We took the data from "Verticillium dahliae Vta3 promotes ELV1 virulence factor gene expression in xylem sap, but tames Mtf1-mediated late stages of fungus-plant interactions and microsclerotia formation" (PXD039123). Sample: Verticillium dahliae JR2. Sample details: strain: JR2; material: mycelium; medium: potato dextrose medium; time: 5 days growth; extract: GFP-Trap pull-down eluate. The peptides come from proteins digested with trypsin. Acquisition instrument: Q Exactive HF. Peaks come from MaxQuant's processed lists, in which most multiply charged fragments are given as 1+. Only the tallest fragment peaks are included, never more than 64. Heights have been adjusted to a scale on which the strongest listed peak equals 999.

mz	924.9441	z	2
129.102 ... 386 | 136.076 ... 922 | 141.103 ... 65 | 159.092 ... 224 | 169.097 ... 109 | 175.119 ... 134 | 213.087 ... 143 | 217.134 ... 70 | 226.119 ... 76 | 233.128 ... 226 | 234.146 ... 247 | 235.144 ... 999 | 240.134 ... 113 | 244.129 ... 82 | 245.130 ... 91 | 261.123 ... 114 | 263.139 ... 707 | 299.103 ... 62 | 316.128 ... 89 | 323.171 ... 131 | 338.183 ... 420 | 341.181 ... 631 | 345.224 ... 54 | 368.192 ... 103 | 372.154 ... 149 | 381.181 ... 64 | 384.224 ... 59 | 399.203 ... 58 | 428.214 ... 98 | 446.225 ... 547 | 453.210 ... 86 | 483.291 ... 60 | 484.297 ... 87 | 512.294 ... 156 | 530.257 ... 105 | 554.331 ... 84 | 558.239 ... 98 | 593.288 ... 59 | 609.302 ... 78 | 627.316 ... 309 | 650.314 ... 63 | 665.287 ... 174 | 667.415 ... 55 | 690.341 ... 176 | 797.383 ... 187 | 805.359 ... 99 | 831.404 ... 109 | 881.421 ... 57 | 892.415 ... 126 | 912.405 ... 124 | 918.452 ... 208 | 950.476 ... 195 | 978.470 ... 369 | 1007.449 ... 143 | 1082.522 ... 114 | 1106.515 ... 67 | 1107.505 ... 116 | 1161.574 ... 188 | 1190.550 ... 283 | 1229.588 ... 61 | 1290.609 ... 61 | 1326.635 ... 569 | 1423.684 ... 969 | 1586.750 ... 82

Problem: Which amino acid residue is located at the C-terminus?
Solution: Serine (S).

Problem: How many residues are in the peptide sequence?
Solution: 16 amino acid residues.

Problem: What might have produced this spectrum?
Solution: {"YVYPPFGIDFGFPDKS": "firm"}

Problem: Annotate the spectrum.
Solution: 136.076 [imm(Y)] | 213.087 [int. PD] | 233.128 [int. YP-CO] | 234.146 [y2] | 235.144 [a2] | 244.129 [int. DK] | 245.130 [b2-H2O] | 261.123 [int. YP] | 263.139 [b2] | 341.181 [int. PDK] | 399.203 [int. PPFG] | 428.214 [y4-H2O] | 446.225 [y4] | 530.257 [int. PFGID] | 593.288 [y5] | 627.316 [int. PPFGID] | 650.314 [y6] | 797.383 [y7] | 912.405 [y8] | 1082.522 [y10] | 1229.588 [y11] | 1326.635 [y12] | 1423.684 [y13] | 1586.750 [y14]

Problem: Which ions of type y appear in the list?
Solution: y2, y4, y5, y6, y7, y8, y10, y11, y12, y13 and y14.

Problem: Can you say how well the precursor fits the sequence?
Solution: The m/z should be 924.9458 in theory, so the error is -1.8 ppm.